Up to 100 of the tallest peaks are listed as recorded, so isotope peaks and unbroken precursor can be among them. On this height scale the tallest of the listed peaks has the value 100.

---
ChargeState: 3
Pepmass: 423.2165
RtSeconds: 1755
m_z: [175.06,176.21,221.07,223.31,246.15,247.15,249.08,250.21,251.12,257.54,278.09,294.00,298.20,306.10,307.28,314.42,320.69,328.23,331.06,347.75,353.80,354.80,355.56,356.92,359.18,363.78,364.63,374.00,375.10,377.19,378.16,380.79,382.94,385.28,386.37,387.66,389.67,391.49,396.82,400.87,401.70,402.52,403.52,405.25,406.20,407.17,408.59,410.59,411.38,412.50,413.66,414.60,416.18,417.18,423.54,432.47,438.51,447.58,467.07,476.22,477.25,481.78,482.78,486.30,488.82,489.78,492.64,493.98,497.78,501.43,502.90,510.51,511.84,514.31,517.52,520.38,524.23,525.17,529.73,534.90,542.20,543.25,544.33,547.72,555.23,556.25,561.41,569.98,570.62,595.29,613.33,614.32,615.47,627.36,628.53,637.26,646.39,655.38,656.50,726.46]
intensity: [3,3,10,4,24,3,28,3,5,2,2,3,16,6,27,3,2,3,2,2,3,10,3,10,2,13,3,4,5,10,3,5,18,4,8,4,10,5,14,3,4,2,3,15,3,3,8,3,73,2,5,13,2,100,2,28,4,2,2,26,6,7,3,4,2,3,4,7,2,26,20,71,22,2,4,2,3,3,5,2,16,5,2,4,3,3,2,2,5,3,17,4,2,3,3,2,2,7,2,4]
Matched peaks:
  175.06 y1+
  246.15 y2+
  375.10 y3+
  476.22 y4+
  613.33 y5+
  307.28 y5++
  726.46 y6+
  363.78 y6++
  432.47 y7++
  510.51 y9++
  386.37 y10+++
  249.08 b2+
  306.10 b3+
  405.25 b4+
  542.20 b5+
  655.38 b6+
  396.82 b7++
  511.84 b9++
  354.80 y6-H2O++
  501.43 y9-H2O++
  502.90 b9-H2O++
  221.07 a2+
  278.09 a3+
  377.19 a4+
  417.18 parent-H2O+++
  406.20 b4+ isotope
  477.25 y4+ isotope
  543.25 b5+ isotope
  614.32 y5+ isotope
  656.50 b6+ isotope
Peptide candidates: {"[-17.0265]-QHGVHIHTEAR": "99%"}
Mods: cyclisation to pyroglutamate on the N-terminus
Explained intensity: 60%
Measured neutral mass: 1266.628 Da

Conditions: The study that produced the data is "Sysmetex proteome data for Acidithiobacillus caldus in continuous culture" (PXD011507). This one is from Acidithiobacillus caldus. Sample conditions: strain: DSM 8584; genome: GCF_000175575.2; setting: axenic continuous culture, 38 °C; medium: Mackintosh basal salt medium with 5 mM potassium tetrathionate, pH 2.0. Proteolytic enzyme: trypsin. Acquisition: CID on LTQ Orbitrap Elite. Expect fragment mass errors of up to 0.5 m/z.